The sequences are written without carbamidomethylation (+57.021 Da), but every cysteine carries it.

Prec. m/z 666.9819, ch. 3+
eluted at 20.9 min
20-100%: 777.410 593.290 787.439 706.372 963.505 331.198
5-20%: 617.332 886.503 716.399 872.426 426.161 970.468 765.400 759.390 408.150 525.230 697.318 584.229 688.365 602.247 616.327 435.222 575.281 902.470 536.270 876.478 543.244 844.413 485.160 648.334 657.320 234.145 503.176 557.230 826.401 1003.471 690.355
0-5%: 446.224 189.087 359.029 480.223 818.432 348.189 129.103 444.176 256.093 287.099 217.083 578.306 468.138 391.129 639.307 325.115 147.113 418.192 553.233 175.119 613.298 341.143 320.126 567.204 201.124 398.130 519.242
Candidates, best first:
1) SEGNDVLSSM[+15.9949]SVALGTSNSK	99%
PTMs: oxidation on M10; Chemical formula: C79H135N23O35S; Calculated monoisotopic mass: 1997.9212 Da; Bonds covered: 13 of 19; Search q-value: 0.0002; Order not fixed by the main ion series: S1-E2, G3-D5, L7-M10
Interpreted peaks: 777.410 y8; 593.290 y6; 706.372 y7; 963.505 y10; 759.390 y8-H2O; 697.318 b7-H2O; 584.229 b6-H2O; 688.365 y7-H2O; 602.247 b6; 435.222 y4; 575.281 y6-H2O; 536.270 y5; 876.478 y9; 485.160 b5-H2O; 234.145 y2; 503.176 b5; 690.355 y14-H2O^2+; 189.087 a2; 348.189 y3; 129.103 y1-H2O; 256.093 b3-H2O; 287.099 int GND; 217.083 b2; 147.113 y1; 418.192 y4-NH3; 201.124 int LS; 519.242 y5-NH3

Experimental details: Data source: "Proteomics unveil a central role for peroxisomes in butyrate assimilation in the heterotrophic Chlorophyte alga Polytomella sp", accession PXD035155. Organism(s): Polytomella sp. SAG 198.80. Sample conditions: strain: SAG 198.80; material: cells; medium: HBP medium with butyrate (1 gC/L); time: exponential growth phase. Protein digestion was performed with trypsin. Data were collected on Q Exactive HF.